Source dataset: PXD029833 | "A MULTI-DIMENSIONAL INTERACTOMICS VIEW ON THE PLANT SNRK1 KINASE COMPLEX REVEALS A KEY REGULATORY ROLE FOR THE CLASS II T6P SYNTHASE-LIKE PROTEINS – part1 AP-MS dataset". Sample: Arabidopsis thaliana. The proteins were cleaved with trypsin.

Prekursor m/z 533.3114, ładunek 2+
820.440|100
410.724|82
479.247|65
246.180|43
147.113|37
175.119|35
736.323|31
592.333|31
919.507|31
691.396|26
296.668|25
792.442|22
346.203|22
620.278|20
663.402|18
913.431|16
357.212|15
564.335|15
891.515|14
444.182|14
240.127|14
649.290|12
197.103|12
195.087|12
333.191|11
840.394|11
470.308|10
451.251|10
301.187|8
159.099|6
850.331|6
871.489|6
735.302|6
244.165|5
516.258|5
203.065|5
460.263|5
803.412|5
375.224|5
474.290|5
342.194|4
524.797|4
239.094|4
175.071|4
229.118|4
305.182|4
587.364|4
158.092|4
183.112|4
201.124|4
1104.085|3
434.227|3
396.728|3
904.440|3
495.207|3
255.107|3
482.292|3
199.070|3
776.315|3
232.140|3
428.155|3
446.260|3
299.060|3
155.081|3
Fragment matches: 147.11 = y1 | 197.10 = b2-NH3 | 201.12 = int. VE-CO | 229.12 = int. VE | 240.13 = b4 2+ | 246.18 = y2 | 296.67 = b5 2+ | 342.19 = b3 | 346.20 = b6 2+ | 357.21 = y3-H2O | 375.22 = y3 | 410.72 = b7 2+ | 446.26 = y8-H2O 2+ | 451.25 = b8-H2O 2+ | 460.26 = b8 2+ | 474.29 = y4 | 479.25 = b4 | 524.80 = precursor-NH3 2+ | 564.34 = a5 | 592.33 = b5 | 663.40 = a6 | 691.40 = b6 | 792.44 = a7 | 803.41 = b7-NH3 | 820.44 = b7 | 891.52 = y8-H2O | 919.51 = b8
Top candidate: RGQHIVEVK (0.99)
Modified residues: none
Calculated mass: 1064.6091 Da
Bonds covered: 6 of 8
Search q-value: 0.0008
Neutral mass: 1064.608 Da
Residues the ladder does not order: R1-Q3